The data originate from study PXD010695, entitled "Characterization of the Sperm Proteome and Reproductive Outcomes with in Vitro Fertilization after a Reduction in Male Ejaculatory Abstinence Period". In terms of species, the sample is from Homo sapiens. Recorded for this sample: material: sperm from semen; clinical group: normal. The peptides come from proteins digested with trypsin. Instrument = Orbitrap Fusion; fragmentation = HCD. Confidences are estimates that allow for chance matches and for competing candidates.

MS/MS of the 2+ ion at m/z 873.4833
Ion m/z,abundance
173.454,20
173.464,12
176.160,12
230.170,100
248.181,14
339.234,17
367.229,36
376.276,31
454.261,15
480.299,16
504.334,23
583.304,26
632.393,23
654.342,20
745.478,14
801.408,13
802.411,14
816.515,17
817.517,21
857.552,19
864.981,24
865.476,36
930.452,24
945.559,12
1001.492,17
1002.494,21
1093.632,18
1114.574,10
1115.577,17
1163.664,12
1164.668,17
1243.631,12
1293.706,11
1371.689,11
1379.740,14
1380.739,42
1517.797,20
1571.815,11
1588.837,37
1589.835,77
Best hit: [TMT6plex]-HSEAFEALQQK[TMT6plex]
Est. probability: 99%
Alternatives: none
Mods: a TMT 6/10/11-plex tag on the N-terminus and a TMT 6/10/11-plex tag on K11
Calculated mass: 1744.9514 Da
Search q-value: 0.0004
Protein: Cytoskeleton-associated protein 4 (CKAP4, Q07065)
Residues: 395-405
Taxon: Homo sapiens
Measured neutral mass: 1744.952 Da
Residues the ladder does not order: none
Fragment assignments: 230.17: whole tag, 339.23: a1, 367.23: b1, 376.28: y1, 454.26: b2, 504.33: y2, 583.30: b3, 632.39: y3, 654.34: b4, 745.48: y4, 801.41: b5, 816.52: y5, 930.45: b6, 945.56: y6, 1001.49: b7, 1002.49: b7 iso1, 1114.57: b8, 1163.66: y8, 1379.74: y10